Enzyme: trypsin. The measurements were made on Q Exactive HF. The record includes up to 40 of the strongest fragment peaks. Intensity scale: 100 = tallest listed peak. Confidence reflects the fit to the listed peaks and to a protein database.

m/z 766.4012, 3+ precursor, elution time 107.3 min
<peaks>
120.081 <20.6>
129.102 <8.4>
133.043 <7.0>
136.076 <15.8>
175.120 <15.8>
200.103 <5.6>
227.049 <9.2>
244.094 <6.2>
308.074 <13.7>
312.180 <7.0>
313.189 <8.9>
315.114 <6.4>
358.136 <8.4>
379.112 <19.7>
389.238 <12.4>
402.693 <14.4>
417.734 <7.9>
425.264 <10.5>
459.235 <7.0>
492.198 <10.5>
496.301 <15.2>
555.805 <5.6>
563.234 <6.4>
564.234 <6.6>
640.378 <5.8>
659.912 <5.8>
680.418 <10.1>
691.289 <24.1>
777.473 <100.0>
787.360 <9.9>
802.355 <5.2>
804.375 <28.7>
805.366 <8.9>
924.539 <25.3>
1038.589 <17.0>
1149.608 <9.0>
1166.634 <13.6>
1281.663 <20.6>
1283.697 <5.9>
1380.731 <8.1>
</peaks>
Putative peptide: C[Carbamidomethyl]M[Oxidation]ALAQLLVDQNFPAIAIHR (confidence 99%)
Mods: carbamidomethylation on C1 and oxidation on M2
Share of listed intensity explained: 81%
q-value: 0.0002
Precursor neutral mass: 2296.182 Da
Residues the ladder does not order: C1-M2, A15-I16
Assigned peaks:
<peaks>
120.081 <20.6> [imm. F]
129.102 <8.4> [n/a]
133.043 <7.0> [a(1)+]
136.076 <15.8> [n/a]
175.120 <15.8> [y(1)+]
200.103 <5.6> [int AQ]
227.049 <9.2> [n/a]
244.094 <6.2> [int DQ]
308.074 <13.7> [b(2)+]
312.180 <7.0> [y(2)+]
313.189 <8.9> [int LAQ]
315.114 <6.4> [b(3)-CH4SO+]
358.136 <8.4> [int DQN]
379.112 <19.7> [b(3)+]
389.238 <12.4> [y(7)++]
402.693 <14.4> [n/a]
417.734 <7.9> [n/a]
425.264 <10.5> [y(3)+]
459.235 <7.0> [n/a]
492.198 <10.5> [b(4)+]
496.301 <15.2> [y(4)+]
555.805 <5.6> [n/a]
563.234 <6.4> [b(5)+]
564.234 <6.6> [n/a]
640.378 <5.8> [n/a]
659.912 <5.8> [n/a]
680.418 <10.1> [y(6)+]
691.289 <24.1> [b(6)+]
777.473 <100.0> [y(7)+]
787.360 <9.9> [b(7)-NH3+]
802.355 <5.2> [n/a]
804.375 <28.7> [b(7)+]
805.366 <8.9> [n/a]
924.539 <25.3> [y(8)+]
1038.589 <17.0> [y(9)+]
1149.608 <9.0> [y(10)-NH3+]
1166.634 <13.6> [y(10)+]
1281.663 <20.6> [y(11)+]
1283.697 <5.9> [n/a]
1380.731 <8.1> [y(12)+]
</peaks>